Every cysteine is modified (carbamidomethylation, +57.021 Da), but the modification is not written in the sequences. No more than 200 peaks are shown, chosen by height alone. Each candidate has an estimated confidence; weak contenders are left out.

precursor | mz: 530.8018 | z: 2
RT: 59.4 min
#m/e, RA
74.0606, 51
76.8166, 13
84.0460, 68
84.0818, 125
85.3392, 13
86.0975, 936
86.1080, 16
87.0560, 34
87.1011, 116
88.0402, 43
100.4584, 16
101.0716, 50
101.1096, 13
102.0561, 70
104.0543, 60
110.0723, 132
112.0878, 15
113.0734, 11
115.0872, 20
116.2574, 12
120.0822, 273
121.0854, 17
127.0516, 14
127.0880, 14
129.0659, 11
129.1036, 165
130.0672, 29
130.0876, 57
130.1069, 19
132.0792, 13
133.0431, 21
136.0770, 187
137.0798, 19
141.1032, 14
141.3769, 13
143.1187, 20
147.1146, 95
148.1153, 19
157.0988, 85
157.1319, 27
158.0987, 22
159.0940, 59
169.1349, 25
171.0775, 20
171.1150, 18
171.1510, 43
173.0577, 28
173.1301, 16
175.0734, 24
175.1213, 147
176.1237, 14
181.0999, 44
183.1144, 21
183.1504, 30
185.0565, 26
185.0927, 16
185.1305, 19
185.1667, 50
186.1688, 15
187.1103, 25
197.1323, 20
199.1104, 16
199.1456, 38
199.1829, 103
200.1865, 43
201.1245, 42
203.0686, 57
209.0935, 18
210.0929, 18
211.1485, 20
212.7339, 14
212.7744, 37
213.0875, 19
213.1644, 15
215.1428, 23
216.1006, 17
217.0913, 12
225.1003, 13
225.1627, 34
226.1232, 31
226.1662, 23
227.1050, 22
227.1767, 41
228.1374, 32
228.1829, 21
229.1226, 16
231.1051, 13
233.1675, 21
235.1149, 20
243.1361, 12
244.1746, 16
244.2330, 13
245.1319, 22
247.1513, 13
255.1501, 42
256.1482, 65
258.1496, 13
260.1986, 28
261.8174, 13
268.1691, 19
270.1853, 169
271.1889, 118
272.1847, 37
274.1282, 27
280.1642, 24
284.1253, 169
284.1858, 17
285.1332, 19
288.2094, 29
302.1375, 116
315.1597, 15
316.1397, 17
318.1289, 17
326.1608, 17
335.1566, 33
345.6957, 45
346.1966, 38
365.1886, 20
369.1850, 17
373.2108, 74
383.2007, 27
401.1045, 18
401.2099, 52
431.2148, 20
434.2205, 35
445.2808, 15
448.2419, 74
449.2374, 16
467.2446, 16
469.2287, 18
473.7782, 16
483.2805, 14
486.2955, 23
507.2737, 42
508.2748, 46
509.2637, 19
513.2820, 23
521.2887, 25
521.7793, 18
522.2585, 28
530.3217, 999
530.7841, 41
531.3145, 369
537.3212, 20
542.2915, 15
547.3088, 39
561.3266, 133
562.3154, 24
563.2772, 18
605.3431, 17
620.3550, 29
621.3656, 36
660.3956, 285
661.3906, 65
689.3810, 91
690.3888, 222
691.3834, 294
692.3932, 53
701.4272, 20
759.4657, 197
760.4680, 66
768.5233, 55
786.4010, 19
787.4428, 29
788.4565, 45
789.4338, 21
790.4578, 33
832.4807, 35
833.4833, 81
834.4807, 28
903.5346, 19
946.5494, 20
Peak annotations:
86.0975,immonium L/I
87.1011,immonium L/I isotope
88.0402,a1
112.0878,immonium R-NH3
175.0734,a2
175.1213,y1
176.1237,y1 isotope
185.0565,b2-H2O
203.0686,b2
284.1253,b3-H2O
302.1375,b3
318.1289,y2-NH3
335.1566,y2
373.2108,a4
383.2007,b4-H2O
401.2099,b4
431.2148,y3-NH3
448.2419,y3
561.3266,y4
660.3956,y5
759.4657,y6
760.4680,y6 isotope
Proposed peptides:
1. DSVVVLLCR [very strong, 99%]
Modifications: only the fixed ones | Elemental formula: C45H81N13O14S | Matched intensity: 27% | Bonds covered: 7 of 8 | Neutral mass: 1059.589 Da | Order not shown by the fragments: D1-S2

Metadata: Species: Homo sapiens. Sample details: strain: HK-2; material: cells. Proteolytic enzyme: trypsin. The instrument in this experiment was Q Exactive; ions were fragmented by HCD.